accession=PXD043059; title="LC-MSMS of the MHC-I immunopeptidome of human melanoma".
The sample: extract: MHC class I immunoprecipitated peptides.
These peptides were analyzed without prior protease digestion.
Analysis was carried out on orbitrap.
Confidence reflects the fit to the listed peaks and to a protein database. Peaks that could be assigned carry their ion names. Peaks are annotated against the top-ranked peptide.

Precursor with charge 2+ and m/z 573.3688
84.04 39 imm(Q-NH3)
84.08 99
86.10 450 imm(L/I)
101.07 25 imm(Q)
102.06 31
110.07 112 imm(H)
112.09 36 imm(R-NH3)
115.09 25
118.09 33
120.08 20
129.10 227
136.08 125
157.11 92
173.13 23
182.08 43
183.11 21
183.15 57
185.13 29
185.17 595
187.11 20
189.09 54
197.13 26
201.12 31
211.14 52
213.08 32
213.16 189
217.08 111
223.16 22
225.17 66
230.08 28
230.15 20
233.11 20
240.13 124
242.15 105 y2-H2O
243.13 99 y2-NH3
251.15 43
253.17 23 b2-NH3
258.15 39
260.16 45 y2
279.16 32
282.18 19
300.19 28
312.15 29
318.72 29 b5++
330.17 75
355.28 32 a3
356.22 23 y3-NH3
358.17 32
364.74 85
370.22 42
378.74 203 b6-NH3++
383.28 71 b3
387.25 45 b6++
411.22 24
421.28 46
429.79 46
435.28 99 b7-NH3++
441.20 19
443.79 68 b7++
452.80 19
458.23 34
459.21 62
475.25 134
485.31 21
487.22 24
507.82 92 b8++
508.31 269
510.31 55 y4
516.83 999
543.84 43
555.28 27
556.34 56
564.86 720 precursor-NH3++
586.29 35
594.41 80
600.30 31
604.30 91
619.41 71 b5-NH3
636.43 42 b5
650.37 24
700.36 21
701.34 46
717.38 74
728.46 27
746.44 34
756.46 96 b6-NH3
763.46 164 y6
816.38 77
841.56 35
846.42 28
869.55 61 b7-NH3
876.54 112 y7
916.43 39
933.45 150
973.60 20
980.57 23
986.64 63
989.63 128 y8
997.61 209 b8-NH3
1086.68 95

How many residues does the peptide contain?
It contains 9 residues.

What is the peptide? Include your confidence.
RIIPRHLQL, secure
Looks chimeric with: VLSEIEKNDV, charge 2, m/z 573.31; its peaks: y1 118.09, b2 213.16, y2 233.11, b3 300.19, y4 475.25, y5 604.30, y6 717.38, y7 846.42, y8 933.45